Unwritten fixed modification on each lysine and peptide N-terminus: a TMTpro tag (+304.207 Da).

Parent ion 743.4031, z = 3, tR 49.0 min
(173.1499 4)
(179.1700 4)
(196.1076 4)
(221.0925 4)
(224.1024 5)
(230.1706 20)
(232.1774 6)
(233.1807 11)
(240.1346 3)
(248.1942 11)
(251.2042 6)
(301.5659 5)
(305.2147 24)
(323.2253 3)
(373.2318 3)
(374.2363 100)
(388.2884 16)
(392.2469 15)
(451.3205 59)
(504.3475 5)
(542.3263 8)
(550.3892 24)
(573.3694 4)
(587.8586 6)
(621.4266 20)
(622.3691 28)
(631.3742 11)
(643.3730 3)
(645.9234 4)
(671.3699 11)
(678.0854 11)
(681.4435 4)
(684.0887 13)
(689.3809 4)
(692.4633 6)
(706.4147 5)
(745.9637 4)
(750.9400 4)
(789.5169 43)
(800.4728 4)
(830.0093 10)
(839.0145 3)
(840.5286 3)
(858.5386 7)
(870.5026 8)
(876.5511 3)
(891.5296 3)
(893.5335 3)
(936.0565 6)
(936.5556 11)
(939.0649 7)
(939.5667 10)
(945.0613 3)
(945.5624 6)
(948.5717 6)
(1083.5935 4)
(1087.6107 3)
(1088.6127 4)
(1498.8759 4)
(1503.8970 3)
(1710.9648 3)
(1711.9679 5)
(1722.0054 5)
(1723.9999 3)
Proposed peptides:
- S[+79.9663]PAEAKS[+79.9663]PAAVK [99%]
Modified residues: phosphorylation on S1 and phosphorylation on S7
Monoisotopic mass: 2227.1836 Da
Backbone bonds with an ion: 5 of 11
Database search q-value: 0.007
Source protein: Neurofilament heavy polypeptide (Nefh, P19246)
Location: 727-738
Organism: Mus musculus
Measured neutral mass: 2227.187 Da
Residues the ladder does not order: S1-S7
Peak identities: 240.1346 (internal-PAA) | 305.2147 (cleaved tag) | 451.3205 (y1) | 542.3263 (b3-H3PO4) | 550.3892 (y2) | 587.8586 (b6-H3PO4^2+) | 621.4266 (y3) | 645.9234 (y7-H3PO4^2+) | 671.3699 (b4-H3PO4) | 681.4435 (y8-H3PO4^2+) | 692.4633 (y4) | 745.9637 (y9-H3PO4^2+) | 789.5169 (y5) | 830.0093 (y11-H3PO4^2+) | 858.5386 (y6-H3PO4)

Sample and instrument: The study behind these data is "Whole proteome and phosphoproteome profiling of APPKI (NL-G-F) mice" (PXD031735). The sample is from Mus musculus. Sample conditions: material: brain. The digesting enzyme was trypsin. These are HCD spectra acquired on Q Exactive HF.